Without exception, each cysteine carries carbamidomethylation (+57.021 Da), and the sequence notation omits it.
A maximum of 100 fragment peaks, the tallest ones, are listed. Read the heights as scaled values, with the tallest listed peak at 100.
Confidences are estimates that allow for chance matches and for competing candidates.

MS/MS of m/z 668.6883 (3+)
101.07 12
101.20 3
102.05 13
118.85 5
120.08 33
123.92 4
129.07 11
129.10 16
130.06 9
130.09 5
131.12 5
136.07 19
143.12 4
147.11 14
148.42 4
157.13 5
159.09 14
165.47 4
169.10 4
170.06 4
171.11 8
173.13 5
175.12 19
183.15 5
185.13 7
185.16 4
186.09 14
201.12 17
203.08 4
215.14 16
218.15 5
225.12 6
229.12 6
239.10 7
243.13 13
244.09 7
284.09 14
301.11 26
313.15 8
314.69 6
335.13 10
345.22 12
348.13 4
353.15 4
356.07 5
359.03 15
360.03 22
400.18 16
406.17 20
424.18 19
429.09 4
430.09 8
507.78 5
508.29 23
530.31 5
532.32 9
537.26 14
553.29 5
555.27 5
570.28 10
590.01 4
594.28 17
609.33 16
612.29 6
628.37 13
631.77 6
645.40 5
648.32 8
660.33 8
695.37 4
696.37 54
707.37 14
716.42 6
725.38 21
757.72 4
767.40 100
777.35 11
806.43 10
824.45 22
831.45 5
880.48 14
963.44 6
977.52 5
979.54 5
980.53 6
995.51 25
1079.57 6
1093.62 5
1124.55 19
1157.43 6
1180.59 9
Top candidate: EPGSAIGLVGQDIASTYGLR
Confidence: strong
Not ruled out: none
Calculated monoisotopic mass: 2003.0324 Da; Bonds covered: 12 of 19; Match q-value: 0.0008; Order taken from the database: E1-I6, G10-Q11, G18-L19
Marked peaks:
* 101.07 = Imm-Q
* 102.05 = a1
* 136.07 = Imm-Y
* 143.12 = internal IG-CO
* 157.13 = internal AI-CO
* 171.11 = internal IG
* 175.12 = y1
* 185.13 = internal AI
* 186.09 = internal GQ
* 201.12 = internal DI-CO
* 229.12 = internal DI
* 244.09 = internal QD
* 301.11 = internal GQD
* 313.15 = internal PGSA
* 345.22 = y3
* 353.15 = b4-H2O
* 400.18 = internal VGQD
* 424.18 = b5-H2O
* 508.29 = y4
* 537.26 = b6-H2O
* 553.29 = y10-H2O 2+
* 555.27 = b6
* 594.28 = b7-H2O
* 609.33 = y5
* 612.29 = b7
* 696.37 = y6
* 707.37 = b8-H2O
* 725.38 = b8
* 767.40 = y7
* 806.43 = b9-H2O
* 824.45 = b9
* 880.48 = y8
* 995.51 = y9
* 1124.55 = b12
* 1180.59 = y11

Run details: Species sampled: Marchantia polymorpha. Conditions of this sample: run type: fraction series; material: thallus with rhizoids; pooled conditions: Tak-1, Tak-2, Mpfer-1, Mpmri-1; extract: strong cation exchange fractionation; fraction: SCX fraction 7. The protein sample was treated with trypsin for digestion. The spectra come from Q Exactive Plus, and fragmentation was by HCD.